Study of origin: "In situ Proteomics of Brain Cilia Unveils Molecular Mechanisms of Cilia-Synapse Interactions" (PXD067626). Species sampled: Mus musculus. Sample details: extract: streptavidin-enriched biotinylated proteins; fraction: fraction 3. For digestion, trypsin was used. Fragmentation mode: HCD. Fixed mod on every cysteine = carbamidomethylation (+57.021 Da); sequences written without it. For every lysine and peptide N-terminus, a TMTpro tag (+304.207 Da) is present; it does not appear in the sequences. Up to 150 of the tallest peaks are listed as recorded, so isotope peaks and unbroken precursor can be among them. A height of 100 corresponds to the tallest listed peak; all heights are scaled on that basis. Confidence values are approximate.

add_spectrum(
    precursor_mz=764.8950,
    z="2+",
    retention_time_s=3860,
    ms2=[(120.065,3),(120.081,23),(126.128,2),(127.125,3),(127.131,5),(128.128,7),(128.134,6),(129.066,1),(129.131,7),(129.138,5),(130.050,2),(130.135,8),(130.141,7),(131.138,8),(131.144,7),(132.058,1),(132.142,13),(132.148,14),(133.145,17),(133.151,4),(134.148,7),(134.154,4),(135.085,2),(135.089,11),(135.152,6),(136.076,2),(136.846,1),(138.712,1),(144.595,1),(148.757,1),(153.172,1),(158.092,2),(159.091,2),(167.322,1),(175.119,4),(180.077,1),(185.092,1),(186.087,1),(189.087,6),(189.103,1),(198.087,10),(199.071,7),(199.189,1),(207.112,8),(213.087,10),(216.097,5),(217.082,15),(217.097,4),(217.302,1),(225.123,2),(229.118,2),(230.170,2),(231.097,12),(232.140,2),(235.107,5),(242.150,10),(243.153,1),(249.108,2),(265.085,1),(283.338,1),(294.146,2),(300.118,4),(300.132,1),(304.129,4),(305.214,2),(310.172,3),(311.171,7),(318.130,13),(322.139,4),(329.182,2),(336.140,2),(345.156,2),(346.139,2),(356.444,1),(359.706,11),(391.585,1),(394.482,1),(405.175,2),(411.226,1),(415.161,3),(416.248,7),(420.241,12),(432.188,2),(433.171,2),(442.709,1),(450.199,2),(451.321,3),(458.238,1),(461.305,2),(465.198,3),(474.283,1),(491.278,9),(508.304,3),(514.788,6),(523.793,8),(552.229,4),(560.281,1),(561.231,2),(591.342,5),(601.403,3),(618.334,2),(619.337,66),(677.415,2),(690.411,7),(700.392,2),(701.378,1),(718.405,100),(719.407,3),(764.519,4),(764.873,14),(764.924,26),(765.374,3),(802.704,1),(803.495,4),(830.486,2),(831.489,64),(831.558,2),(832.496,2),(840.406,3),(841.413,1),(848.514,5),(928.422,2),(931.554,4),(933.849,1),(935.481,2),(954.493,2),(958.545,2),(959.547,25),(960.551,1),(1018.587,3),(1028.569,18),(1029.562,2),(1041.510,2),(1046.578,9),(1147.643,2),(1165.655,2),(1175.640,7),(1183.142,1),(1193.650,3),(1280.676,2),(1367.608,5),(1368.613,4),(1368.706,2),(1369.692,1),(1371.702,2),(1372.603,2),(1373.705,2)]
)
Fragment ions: 120.07 (y1 +T) | 249.11 (y2 +E) | 336.14 (y3 +S) | 420.24 (b1 +D) | 491.28 (b2 +A) | 619.34 (b3 +Q) | 718.41 (b4 +V) | 831.49 (b5 +L) | 959.55 (b6 +Q) | 1046.58 (b7 +S) | 1193.65 (b8 +F) | 1280.68 (b9 +S) | 231.10 (y2-H2O) | 318.13 (y3-H2O) | 465.20 (y4-H2O) | 552.23 (y5-H2O) | 700.39 (b4-H2O) | 701.38 (b4-NH3) | 1028.57 (b7-H2O) | 1175.64 (b8-H2O) | 591.34 (a3) | 690.41 (a4) | 803.50 (a5) | 931.55 (a6) | 1018.59 (a7) | 1165.66 (a8) | 189.09 (internal SE-CO) | 198.09 (internal QS-H2O) | 199.07 (internal SE-H2O) | 207.11 (internal SF-CO) | 216.10 (internal QS) | 217.08 (internal SE) | 217.10 (internal SF-H2O) | 235.11 (internal SF) | 242.15 (internal LQ) | 304.13 (internal SFS-H2O) | 311.17 (internal LQS-H2O) | 322.14 (internal SFS) | 329.18 (internal LQS) | 450.20 (internal QSFS) | 120.08 (imm. F) | 305.21 (tag ion) | 126.13 (reporter) | 127.13 (reporter) | 127.13 (reporter) | 128.13 (reporter) | 128.13 (reporter) | 129.13 (reporter) | 129.14 (reporter) | 130.14 (reporter) | 130.14 (reporter) | 131.14 (reporter) | 131.14 (reporter) | 132.14 (reporter) | 132.15 (reporter) | 133.15 (reporter) | 133.15 (reporter) | 134.15 (reporter) | 134.15 (reporter) | 135.15 (reporter) | 243.15 (internal LQ isotope) | 719.41 (b4 isotope) | 832.50 (b5 isotope) | 960.55 (b6 isotope)
Rank 1: DAQVLQSFSET (confidence 0.99)
Modified residues: only the fixed ones; Share of listed intensity explained: 72%; Backbone bonds with an ion: 10 of 10; From protein: Tubulin-specific chaperone D (Tbcd, Q8BYA0); Order not shown by the fragments: none